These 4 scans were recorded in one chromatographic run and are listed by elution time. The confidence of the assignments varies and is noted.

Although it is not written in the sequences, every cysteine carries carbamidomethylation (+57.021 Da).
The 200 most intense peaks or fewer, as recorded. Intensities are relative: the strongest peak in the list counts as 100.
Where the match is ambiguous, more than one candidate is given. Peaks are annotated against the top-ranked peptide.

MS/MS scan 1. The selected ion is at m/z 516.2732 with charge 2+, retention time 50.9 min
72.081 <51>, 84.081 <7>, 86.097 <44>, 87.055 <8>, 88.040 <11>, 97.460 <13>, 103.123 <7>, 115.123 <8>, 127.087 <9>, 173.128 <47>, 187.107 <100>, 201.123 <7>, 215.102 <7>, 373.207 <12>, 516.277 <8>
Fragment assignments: none
Call: unassigned

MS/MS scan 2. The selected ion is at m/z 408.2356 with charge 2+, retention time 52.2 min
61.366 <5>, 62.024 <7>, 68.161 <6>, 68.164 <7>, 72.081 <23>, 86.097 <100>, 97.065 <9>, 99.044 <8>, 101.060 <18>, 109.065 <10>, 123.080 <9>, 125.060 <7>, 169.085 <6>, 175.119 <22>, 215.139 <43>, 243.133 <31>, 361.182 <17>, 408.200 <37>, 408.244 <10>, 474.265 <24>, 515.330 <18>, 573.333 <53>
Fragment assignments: 72.081 [imm. V]; 86.097 [imm. L/I]; 175.119 [y1]; 215.139 [a2]; 243.133 [b2]; 361.182 [y3]; 474.265 [y4]; 573.333 [y5]
Call: LEVLADR (confidence 80%) or none of these (confidence 20%)

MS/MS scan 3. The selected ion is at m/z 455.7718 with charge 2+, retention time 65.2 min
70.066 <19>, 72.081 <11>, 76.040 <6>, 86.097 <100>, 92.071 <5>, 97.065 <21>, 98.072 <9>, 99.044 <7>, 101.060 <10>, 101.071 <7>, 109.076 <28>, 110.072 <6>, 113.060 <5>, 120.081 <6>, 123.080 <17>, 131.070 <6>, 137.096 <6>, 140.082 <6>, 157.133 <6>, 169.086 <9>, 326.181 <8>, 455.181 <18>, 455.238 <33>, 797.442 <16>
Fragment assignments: none
Call: unidentified

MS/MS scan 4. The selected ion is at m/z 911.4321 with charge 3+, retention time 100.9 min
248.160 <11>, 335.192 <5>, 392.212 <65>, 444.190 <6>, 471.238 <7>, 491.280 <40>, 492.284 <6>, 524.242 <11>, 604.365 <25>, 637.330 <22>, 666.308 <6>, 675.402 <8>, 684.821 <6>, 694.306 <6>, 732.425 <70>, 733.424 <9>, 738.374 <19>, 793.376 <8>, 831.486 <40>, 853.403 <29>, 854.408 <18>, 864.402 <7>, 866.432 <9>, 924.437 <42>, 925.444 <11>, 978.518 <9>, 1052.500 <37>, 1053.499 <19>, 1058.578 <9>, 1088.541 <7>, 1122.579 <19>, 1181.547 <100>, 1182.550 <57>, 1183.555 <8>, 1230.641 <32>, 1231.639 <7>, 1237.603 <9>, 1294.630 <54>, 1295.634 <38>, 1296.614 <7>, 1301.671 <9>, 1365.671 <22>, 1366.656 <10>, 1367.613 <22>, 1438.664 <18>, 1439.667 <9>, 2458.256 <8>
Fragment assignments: none
Call: unassigned

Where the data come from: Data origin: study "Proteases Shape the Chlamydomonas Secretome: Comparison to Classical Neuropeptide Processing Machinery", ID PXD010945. The sample was obtained from Chlamydomonas reinhardtii. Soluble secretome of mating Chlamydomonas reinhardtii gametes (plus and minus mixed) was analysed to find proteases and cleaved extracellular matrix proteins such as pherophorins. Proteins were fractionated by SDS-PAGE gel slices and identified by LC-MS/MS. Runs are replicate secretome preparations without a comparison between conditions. Recorded for this sample: material: soluble secretome of mating gametes; extract: SDS-PAGE gel slice, tryptic digest. Digestion: trypsin. What were the spectra measured on? Orbitrap Fusion.